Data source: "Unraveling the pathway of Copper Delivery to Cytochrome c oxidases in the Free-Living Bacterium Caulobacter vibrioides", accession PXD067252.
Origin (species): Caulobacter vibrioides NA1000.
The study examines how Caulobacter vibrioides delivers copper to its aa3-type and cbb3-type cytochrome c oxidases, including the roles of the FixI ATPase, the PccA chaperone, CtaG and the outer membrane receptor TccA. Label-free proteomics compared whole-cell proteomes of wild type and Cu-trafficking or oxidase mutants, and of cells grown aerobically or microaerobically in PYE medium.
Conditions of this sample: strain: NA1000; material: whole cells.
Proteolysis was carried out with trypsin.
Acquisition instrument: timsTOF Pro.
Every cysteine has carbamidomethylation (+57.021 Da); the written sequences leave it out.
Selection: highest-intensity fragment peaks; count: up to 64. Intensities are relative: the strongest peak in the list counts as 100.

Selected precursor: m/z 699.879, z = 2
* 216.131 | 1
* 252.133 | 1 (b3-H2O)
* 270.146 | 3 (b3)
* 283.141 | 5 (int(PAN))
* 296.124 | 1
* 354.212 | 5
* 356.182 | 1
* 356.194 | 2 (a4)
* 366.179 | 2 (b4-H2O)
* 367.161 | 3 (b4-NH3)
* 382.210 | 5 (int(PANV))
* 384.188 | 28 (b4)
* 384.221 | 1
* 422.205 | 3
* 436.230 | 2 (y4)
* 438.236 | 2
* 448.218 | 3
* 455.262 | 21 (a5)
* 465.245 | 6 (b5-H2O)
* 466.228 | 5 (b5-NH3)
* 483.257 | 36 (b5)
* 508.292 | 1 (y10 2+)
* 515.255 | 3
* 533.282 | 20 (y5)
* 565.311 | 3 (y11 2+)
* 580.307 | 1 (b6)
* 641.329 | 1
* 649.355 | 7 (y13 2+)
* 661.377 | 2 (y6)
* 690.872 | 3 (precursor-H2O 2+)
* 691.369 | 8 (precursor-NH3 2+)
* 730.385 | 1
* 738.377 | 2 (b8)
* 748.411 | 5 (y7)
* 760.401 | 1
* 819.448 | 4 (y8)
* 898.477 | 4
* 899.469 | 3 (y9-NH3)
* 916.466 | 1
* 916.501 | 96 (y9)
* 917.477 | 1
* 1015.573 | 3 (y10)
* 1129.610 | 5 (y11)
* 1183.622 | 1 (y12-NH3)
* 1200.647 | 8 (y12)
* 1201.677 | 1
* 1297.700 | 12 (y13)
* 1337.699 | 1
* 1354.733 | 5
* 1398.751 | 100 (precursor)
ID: TPANVPASKPGFGR
Conf.: secure
Elemental formula: C62H99N19O18 | Theoretical neutral mass: 1397.7415 Da | Cleavages seen: 10 of 13 | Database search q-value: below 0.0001 | Source protein: Phosphogluconate dehydratase (edd, A0A0H3CB86) | Precursor neutral mass: 1397.743 Da | Order not shown by the fragments: G11-R14